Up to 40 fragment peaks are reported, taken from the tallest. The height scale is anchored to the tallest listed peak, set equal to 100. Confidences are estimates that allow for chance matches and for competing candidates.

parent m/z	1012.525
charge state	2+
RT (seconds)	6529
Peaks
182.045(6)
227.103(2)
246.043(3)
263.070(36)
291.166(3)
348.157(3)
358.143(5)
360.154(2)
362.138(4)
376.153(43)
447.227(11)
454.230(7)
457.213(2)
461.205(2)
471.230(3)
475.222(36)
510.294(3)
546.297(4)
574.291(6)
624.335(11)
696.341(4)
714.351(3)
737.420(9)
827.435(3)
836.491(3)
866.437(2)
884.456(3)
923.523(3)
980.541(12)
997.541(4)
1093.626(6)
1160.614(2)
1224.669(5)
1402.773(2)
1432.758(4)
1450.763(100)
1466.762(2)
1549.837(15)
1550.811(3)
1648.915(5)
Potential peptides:
* DM[Oxidation]IVVPEMIGSVIGIYSGK (confident)
Mods: oxidation on M2
Theoretical neutral mass: 2023.0370 Da
Species: Sordaria macrospora
Residues the ladder does not order: D1-M2, P6-E7, G14-I15, S17-K19
What each peak is: 227.103 (internal PE); 263.070 (b2); 291.166 (y3); 348.157 (a3); 358.143 (b3-18); 376.153 (b3); 447.227 (a4); 454.230 (y4); 457.213 (b4-18); 471.230 (internal PEMI); 475.222 (b4); 510.294 (b5-64); 546.297 (a5); 574.291 (b5); 624.335 (y6); 737.420 (y7); 836.491 (y8); 923.523 (y9); 980.541 (y10); 1093.626 (y11); 1224.669 (y12); 1432.758 (y14-18); 1450.763 (y14); 1549.837 (y15)

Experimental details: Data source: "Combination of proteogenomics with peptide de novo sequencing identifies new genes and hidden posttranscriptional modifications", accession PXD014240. The sample comes from Sordaria macrospora. Sample details: strain: R19027 (wild type); genotype: wild type; genome: PRJNA391581; material: mycelium; time: 7 days; medium: BMM liquid medium; method: trypsin digestion, pH 8. Protein cleavage by trypsin.